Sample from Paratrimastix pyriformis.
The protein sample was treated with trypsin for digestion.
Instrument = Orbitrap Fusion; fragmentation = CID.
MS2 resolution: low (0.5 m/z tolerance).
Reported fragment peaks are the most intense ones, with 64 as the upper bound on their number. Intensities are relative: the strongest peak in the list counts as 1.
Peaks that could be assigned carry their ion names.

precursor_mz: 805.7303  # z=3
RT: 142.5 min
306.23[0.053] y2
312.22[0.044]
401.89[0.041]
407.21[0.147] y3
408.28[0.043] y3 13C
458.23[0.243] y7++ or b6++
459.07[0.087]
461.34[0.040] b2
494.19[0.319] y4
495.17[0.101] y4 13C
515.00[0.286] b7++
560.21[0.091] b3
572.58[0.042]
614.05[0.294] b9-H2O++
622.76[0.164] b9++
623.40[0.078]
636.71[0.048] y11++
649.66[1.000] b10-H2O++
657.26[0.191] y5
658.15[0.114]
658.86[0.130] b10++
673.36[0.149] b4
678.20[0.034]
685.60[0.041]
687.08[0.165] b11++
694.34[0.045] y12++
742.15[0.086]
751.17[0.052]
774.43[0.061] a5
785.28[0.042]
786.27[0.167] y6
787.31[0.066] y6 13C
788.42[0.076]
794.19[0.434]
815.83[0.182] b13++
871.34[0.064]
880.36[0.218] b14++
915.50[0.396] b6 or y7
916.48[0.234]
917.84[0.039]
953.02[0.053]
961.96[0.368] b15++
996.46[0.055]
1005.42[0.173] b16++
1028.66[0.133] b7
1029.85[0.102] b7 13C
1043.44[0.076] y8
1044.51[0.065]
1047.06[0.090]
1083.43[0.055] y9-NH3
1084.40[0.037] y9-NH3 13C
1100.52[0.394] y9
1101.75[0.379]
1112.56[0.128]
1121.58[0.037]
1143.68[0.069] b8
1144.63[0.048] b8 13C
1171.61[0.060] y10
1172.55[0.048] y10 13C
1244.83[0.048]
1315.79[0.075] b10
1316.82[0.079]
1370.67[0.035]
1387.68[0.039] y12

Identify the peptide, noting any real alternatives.
(+229.16)-AC(+57.02)VLEILDTAGQEEYSTMR (0.99)

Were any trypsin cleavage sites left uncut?
Zero.

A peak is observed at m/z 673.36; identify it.
m/z 673.36: b4, the first 4 residues (ACVL), charge 1+.

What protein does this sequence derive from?
Ras-related protein Rap-1 (PAPYR_7758, A0ABQ8UHZ1), residues 49 to 67.

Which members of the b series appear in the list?
b2, b3, b4, b7, b8, b9, b10, b11, b13, b14, b15 and b16.